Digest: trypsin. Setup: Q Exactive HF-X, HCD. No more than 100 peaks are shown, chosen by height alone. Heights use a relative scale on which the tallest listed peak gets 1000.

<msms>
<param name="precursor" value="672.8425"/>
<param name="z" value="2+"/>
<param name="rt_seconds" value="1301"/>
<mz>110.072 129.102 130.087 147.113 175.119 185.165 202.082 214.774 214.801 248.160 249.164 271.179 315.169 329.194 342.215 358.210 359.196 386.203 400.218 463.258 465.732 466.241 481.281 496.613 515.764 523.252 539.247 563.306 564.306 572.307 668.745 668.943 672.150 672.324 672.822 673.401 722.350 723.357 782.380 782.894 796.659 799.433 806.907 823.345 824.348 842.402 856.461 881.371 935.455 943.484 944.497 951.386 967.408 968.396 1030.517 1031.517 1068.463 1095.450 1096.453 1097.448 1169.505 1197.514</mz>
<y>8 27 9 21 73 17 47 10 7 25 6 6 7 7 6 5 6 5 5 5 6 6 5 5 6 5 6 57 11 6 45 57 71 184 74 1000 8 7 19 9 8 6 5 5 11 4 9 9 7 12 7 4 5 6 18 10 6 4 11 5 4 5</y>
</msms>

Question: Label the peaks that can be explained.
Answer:
175.119	y1
563.306	y5
202.082	b2
782.380	b8
1030.517	y10
943.484	y9
564.306	y5+i
1031.517	y10+i
856.461	y8
110.072	immonium H
329.194	y3
315.169	b3
572.307	y11^2
515.764	y10^2
799.433	y7
400.218	y7^2

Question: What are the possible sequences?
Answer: SNISSGHVPHGPR [near certain, 99%]

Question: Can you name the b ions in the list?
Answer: b2, b3 and b8.